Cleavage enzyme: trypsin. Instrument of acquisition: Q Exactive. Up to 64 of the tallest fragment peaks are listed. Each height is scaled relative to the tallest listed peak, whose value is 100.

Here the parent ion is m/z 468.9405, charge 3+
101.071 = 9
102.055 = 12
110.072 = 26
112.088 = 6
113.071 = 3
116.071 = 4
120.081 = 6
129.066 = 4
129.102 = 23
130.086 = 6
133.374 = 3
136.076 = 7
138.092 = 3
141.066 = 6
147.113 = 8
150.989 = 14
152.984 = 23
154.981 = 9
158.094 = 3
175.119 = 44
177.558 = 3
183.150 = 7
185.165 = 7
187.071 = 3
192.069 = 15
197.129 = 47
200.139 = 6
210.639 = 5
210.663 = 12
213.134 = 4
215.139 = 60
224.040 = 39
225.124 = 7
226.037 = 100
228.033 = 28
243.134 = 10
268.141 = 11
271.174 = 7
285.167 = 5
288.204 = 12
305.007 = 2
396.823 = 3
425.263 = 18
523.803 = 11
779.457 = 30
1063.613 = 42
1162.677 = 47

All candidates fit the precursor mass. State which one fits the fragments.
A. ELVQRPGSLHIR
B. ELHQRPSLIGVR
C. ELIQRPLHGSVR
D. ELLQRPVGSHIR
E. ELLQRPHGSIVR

A
Count the b and y ions that match: 8 for A, 3 for B, 3 for C, 6 for D and 3 for E.

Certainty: 99%
Annotated peaks: 215.139 a2 | 1162.677 y10 | 175.119 y1 | 1063.613 y9 | 779.457 y7 | 110.072 imm(H) | 425.263 y3 | 102.055 a1 | 288.204 y2 | 243.134 b2 | 101.071 imm(Q) | 271.174 y2-NH3 | 225.124 b2-H2O | 112.088 imm(R-NH3) | 285.167 internal-QR | 213.134 y3++ | 158.094 y1-NH3